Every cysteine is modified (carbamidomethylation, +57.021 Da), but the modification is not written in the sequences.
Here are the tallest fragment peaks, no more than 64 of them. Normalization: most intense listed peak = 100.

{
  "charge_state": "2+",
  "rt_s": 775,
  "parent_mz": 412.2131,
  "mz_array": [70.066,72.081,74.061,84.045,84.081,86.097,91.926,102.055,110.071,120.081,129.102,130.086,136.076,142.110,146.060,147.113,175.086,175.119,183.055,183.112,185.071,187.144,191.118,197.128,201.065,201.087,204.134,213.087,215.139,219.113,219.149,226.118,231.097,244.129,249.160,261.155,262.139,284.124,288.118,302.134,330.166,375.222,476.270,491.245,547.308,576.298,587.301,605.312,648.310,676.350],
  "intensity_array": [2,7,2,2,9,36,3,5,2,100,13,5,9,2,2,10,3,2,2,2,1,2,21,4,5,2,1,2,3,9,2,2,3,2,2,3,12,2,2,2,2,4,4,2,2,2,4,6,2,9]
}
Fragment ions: 147.113 (y1) | 262.139 (y2) | 375.222 (y3) | 476.270 (y4) | 605.312 (y5) | 676.350 (y6) | 219.113 (b2) | 129.102 (y1-H2O) | 130.086 (y1-NH3) | 244.129 (y2-H2O) | 587.301 (y5-H2O) | 330.166 (y6-NH3++) | 191.118 (a2) | 187.144 (TL-CO internal) | 197.128 (TL-H2O internal) | 201.087 (AE internal) | 213.087 (ET-H2O internal) | 215.139 (TL internal) | 231.097 (ET internal) | 284.124 (AET-H2O internal) | 302.134 (AET internal) | 74.061 (Imm-T) | 84.045 (Imm-E-H2O) | 84.081 (Imm-K-NH3) | 86.097 (Imm-L/I) | 102.055 (Imm-E) | 120.081 (Imm-F)
Candidate sequences:
  FAETLDK | 0.99
Modifications: none
Chemical formula: C37H58N8O13
Monoisotopic mass: 822.4123 Da
Precursor mass error: -0.8 ppm
Cleavages seen: 6 of 6
Source protein: UPF0210 protein Cthe_0410 (Cthe_0410, A3DCG9)
Residues: 96-102
Taxon: Acetivibrio thermocellus
Order not shown by the fragments: none

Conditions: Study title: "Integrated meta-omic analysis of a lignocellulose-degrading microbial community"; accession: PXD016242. A cellulose-degrading, methane-producing microbial consortium (SEM1b) enriched from a biogas reactor was grown on spruce cellulose and sampled over its life cycle at eight time points in triplicate flasks. Metaproteomics, with metatranscriptomics and metabolomics, was used to estimate absolute protein and RNA levels and protein-to-RNA ratios per population over time. The sample: organism: SEM1b microbial consortium (Ruminiclostridium thermocellum, Coprothermobacter proteolyticus, Methanothermobacter thermautotrophicus and others); material: cells from culture; medium: spruce cellulose medium; time: 13 h. The digestion used trypsin. Instrument and fragmentation method: Q Exactive, HCD.